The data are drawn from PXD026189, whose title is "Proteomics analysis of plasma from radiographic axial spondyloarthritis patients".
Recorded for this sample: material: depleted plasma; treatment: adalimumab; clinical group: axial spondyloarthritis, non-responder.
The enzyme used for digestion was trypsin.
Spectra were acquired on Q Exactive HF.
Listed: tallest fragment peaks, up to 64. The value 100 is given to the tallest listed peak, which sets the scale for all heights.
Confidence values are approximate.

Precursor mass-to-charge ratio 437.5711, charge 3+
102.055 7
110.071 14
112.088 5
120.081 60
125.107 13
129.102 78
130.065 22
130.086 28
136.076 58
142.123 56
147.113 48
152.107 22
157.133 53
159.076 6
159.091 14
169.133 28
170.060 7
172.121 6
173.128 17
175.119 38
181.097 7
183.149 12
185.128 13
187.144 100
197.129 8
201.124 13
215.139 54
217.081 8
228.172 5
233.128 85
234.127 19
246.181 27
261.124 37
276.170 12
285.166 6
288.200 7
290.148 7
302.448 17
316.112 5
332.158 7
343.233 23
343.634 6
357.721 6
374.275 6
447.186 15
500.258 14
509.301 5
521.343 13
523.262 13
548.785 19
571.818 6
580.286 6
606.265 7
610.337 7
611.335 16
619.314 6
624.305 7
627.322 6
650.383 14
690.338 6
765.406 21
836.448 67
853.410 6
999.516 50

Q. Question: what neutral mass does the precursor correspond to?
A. 1309.691 Da; that is (m/z − 1.00728) times 3.

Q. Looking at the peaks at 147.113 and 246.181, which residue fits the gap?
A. Gap 99.068: valine (V), residue mass 99.068.

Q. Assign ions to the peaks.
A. 187.144 (a2), 233.128 (PY-CO internal), 129.102 (y1-H2O), 836.448 (y7), 120.081 (immonium F), 136.076 (immonium Y), 215.139 (b2), 999.516 (y8), 147.113 (y1), 261.124 (PY internal), 130.086 (y1-NH3), 246.181 (y2), 765.406 (y6), 548.785 (y9^2+), 447.186 (PYAD internal), 650.383 (y5), 500.258 (y8^2+), 521.343 (y4), 276.170 (FK internal), 197.129 (b2-H2O), 332.158 (PYA internal), 102.055 (immonium E), 374.275 (y3), 316.112 (ADE internal)

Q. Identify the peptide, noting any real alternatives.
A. LTPYADEFKVK
Certainty: high, 99%
Also possible: none in contention

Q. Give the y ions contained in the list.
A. y1, y2, y3, y4, y5, y6, y7, y8 and y9.